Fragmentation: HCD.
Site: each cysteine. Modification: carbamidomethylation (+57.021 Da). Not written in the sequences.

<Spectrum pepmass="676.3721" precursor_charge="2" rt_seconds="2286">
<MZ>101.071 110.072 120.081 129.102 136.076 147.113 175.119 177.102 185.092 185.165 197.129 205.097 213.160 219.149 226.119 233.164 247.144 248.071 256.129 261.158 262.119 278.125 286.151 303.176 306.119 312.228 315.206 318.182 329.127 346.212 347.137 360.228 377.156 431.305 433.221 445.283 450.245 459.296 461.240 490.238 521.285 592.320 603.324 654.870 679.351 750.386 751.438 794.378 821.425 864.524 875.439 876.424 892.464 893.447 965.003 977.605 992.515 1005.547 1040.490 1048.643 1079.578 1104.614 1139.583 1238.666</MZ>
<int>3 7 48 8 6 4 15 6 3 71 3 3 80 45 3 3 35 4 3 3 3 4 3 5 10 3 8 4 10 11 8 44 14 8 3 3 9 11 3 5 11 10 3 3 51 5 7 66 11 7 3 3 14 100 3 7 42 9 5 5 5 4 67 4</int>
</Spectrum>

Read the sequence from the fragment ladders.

Charge 2+ and m/z 676.3721 put the neutral mass of the precursor at 1350.730 Da.

We read the y series from the C-terminus, starting from water plus a proton (19.018):
y1 175.119: +156.101 = R
y2 303.176: +128.057 = Q
y3 450.245: +147.069 = F
y4 521.285: +71.040 = A
y5 592.320: +71.035 = A
y6 679.351: +87.031 = S
y7 794.378: +115.027 = D
y8 893.447: +99.069 = V
y9 992.515: +99.068 = V
y10 1139.583: +147.068 = F
Gap between the last y ion and the whole peptide (MH+): 212.15 = a gap, perhaps L/I + V

b ladder, starting at 1.007 for a proton, read from the N-terminus:
b2 213.160: +212.153 = a gap, perhaps L/I + V
b3 360.228: +147.068 = F
b4 459.296: +99.068 = V

Partial sequence: <gap 212.153>FVVDSAAFQR.

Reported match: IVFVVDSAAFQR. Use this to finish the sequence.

- IV: calculated 212.152, observed 212.153
Whole peptide: calculated 1350.730 Da, measured 1350.730.

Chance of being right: 0.99
Marked peaks: 101.071 -> immonium Q, 120.081 -> immonium F, 175.119 -> y1, 185.165 -> a2, 213.160 -> b2, 219.149 -> VF-CO internal, 247.144 -> VF internal, 286.151 -> y2-NH3, 303.176 -> y2, 346.212 -> VFV internal, 360.228 -> b3, 431.305 -> a4, 433.221 -> y3-NH3, 445.283 -> VFVV internal, 450.245 -> y3, 459.296 -> b4, 461.240 -> FVVD internal, 521.285 -> y4, 592.320 -> y5, 679.351 -> y6, 794.378 -> y7, 875.439 -> y8-H2O, 876.424 -> y8-NH3, 893.447 -> y8, 992.515 -> y9, 1139.583 -> y10